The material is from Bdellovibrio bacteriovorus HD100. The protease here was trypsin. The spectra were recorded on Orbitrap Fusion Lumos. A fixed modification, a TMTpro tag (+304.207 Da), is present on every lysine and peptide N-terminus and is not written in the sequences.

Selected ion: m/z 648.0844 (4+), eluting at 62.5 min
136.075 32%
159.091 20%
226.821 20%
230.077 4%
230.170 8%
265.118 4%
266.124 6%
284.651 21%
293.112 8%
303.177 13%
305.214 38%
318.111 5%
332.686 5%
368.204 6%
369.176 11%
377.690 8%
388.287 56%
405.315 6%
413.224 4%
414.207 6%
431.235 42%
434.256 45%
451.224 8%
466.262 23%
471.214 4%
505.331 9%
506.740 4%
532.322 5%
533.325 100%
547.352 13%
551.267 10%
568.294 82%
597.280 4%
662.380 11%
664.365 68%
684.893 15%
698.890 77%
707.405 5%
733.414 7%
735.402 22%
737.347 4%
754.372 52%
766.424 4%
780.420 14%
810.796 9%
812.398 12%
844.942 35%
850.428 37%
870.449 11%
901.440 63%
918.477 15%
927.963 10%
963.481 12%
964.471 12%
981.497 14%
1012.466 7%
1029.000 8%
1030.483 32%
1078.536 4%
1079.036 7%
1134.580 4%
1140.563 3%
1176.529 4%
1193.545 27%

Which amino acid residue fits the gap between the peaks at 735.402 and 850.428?
Subtraction gives 115.026, which matches the residue mass of aspartate (D) (115.027).

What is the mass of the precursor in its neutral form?
Neutral mass = 4 × (m/z − 1.00728) = 2588.308 Da.

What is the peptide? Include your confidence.
EVMADNKYEFWHQQR, secure

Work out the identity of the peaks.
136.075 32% [Y immonium]
159.091 20% [W immonium]
226.821 20% [?]
230.077 4% [int DN]
230.170 8% [?]
265.118 4% [int YE-CO]
266.124 6% [int HQ]
284.651 21% [y4++]
293.112 8% [int YE]
303.177 13% [y2]
305.214 38% [cleaved tag]
318.111 5% [int MAD]
332.686 5% [?]
368.204 6% [?]
369.176 11% [y5-NH3++]
377.690 8% [y5++]
388.287 56% [?]
405.315 6% [?]
413.224 4% [y3-H2O]
414.207 6% [y3-NH3]
431.235 42% [y3]
434.256 45% [b1]
451.224 8% [y6++]
466.262 23% [?]
471.214 4% [int FWH]
505.331 9% [a2]
506.740 4% [y7-H2O++]
532.322 5% [?]
533.325 100% [b2]
547.352 13% [int NK]
551.267 10% [y4-NH3]
568.294 82% [y4]
597.280 4% [y8++]
662.380 11% [int DNK]
664.365 68% [b3]
684.893 15% [?]
698.890 77% [b7++]
707.405 5% [a4]
733.414 7% [int ADNK]
735.402 22% [b4]
737.347 4% [y5-NH3]
754.372 52% [y5]
766.424 4% [?]
780.420 14% [b8++]
810.796 9% [?]
812.398 12% [?]
844.942 35% [b9++]
850.428 37% [b5]
870.449 11% [y10++]
901.440 63% [y6]
918.477 15% [b10++]
927.963 10% [y11++]
963.481 12% [y12++]
964.471 12% [b6]
981.497 14% [?]
1012.466 7% [y7-H2O]
1029.000 8% [y13++]
1030.483 32% [y7]
1078.536 4% [y14++]
1079.036 7% [y14++ M+1]
1134.580 4% [?]
1140.563 3% [?]
1176.529 4% [y8-NH3]
1193.545 27% [y8]

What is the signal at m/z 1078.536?
m/z 1078.536 is due to y14++, that is, the last 14 residues (VMADNKYEFWHQQR), charge 2+.

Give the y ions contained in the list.
y2, y3, y4, y5, y6, y7, y8, y10, y11, y12, y13 and y14.

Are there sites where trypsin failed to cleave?
Cleavage did not occur after K7; the total is 1.

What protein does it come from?
Similar to cell wall-associated protein wapA (Bd0109, Q6MRH5), residues 336 to 350.